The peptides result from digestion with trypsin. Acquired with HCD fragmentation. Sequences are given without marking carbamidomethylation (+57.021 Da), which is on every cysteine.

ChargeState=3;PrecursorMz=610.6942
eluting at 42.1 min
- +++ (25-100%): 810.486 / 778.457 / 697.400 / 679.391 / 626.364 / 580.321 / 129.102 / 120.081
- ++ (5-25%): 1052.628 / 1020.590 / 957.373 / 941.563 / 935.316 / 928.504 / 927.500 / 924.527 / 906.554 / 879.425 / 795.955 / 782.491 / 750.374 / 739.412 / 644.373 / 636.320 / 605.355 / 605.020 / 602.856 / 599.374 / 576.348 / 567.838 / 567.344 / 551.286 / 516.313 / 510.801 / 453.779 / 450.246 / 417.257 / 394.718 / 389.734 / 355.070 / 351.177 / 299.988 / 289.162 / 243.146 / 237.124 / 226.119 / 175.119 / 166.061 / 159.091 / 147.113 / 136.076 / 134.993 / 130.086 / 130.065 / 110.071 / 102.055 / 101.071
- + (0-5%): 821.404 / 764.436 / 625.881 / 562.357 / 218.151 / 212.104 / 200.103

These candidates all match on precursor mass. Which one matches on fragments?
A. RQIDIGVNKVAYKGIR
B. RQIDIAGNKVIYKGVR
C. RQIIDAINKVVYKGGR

Choice C, RQIIDAINKVVYKGGR.

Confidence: 99%
Fragment ions:
mz,ion
101.071,imm. Q
136.076,imm. Y
175.119,y1
243.146,NK internal
289.162,y3
389.734,y7++
417.257,y4
453.779,y8++
510.801,y9++
567.344,y10++
567.838,b10-NH3++
576.348,b10++
580.321,y5
602.856,y11++
605.020,parent-NH3+++
605.355,parent-NH3+++ M+1
625.881,b11++
626.364,b5
679.391,y6
697.400,b6
778.457,y7
782.491,a7
810.486,b7
906.554,y8
924.527,b8
1020.590,y9
1052.628,b9